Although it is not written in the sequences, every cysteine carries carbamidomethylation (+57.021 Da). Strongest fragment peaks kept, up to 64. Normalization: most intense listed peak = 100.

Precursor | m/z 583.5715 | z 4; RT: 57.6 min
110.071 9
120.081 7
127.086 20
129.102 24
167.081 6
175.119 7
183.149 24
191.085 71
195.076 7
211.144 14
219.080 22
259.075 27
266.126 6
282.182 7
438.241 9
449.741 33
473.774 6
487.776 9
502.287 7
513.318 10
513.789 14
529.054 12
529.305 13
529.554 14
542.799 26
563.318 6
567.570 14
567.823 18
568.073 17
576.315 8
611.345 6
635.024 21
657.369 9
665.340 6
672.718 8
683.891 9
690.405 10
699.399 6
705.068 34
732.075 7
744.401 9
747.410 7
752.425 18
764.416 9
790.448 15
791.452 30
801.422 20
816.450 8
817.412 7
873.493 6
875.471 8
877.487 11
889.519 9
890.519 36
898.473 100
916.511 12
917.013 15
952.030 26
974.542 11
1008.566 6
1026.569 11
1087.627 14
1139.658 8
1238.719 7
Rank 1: M[Oxidation]APLASLQHQVIKPGSGSPLQR (0.99)
Mods: oxidation on M1 | Monoisotopic mass: 2330.2529 Da | Precursor error: +1.7 ppm | Backbone bonds with an ion: 16 of 21 | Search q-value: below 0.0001 | Taxon: Toxoplasma gondii | Observed mass: 2330.257 Da | Order not shown by the fragments: M1-A2, S6-L7, G17-S18, P19-Q21
Matched peaks: 110.071 -> Imm-H | 175.119 -> y1+ | 183.149 -> int. PL-CO | 191.085 -> a2+ | 211.144 -> int. PL | 219.080 -> b2+ | 266.126 -> int. QH | 282.182 -> int. APL | 449.741 -> y9++ | 513.318 -> y4+ | 513.789 -> y10++ | 529.054 -> y20++++ | 529.305 -> y20++++ 13C | 529.554 -> y20++++ 13C2 | 567.570 -> parent-CH4SO++++ | 567.823 -> parent-CH4SO++++ 13C | 568.073 -> parent-CH4SO++++ 13C2 | 611.345 -> y17+++ | 635.024 -> y18+++ | 657.369 -> y6+ | 672.718 -> y19+++ | 683.891 -> y13++ | 705.068 -> y20+++ | 744.401 -> y7+ | 752.425 -> y14++ | 801.422 -> y8+ | 816.450 -> y15++ | 898.473 -> y9+ | 916.511 -> y17++ | 917.013 -> y17++ 13C | 952.030 -> y18++ | 1008.566 -> y19++ | 1026.569 -> y10+ | 1139.658 -> y11+ | 1238.719 -> y12+

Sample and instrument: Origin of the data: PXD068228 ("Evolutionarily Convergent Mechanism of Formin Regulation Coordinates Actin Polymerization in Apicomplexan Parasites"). The sample was obtained from Toxoplasma gondii ME49. The sample: strain: ME49; extract: in-gel tryptic digest. The sample was digested using trypsin. The peptides were measured on Orbitrap Eclipse.